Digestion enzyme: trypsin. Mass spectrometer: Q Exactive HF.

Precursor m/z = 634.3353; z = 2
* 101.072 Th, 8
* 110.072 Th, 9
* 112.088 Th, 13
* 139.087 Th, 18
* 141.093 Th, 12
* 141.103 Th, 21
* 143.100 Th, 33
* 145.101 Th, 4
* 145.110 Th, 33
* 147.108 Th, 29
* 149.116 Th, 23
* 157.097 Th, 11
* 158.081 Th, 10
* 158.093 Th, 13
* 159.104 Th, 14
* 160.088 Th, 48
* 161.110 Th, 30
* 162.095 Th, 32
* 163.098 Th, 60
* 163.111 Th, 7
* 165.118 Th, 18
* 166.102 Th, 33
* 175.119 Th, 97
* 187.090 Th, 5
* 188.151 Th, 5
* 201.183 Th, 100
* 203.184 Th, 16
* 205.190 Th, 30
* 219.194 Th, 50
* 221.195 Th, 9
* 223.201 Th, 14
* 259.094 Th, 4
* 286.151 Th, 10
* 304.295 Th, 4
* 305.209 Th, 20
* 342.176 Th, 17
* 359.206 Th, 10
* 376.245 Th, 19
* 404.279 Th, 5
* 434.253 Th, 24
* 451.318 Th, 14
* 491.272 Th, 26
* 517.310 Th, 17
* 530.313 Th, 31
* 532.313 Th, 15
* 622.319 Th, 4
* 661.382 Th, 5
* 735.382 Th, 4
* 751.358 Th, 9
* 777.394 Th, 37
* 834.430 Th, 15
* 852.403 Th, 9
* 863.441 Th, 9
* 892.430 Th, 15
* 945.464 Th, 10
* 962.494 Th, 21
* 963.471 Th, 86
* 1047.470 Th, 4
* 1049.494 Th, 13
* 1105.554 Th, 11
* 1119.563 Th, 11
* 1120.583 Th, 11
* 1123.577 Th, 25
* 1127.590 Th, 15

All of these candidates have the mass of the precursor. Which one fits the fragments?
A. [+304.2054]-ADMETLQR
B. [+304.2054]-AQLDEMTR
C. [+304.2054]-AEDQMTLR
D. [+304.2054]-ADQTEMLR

A; [+304.2054]-ADMETLQR. Matched b and y ion counts: 9 for A, 3 for B, 3 for C and 5 for D.

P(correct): 0.99
Labelled peaks:
m/z 101.072: imm(Q)
m/z 112.088: imm(R-NH3)
m/z 158.093: y1-NH3
m/z 175.119: y1
m/z 286.151: y2-NH3
m/z 376.245: b1
m/z 491.272: b2
m/z 517.310: y4
m/z 622.319: b3
m/z 751.358: b4
m/z 777.394: y6
m/z 852.403: b5
m/z 892.430: y7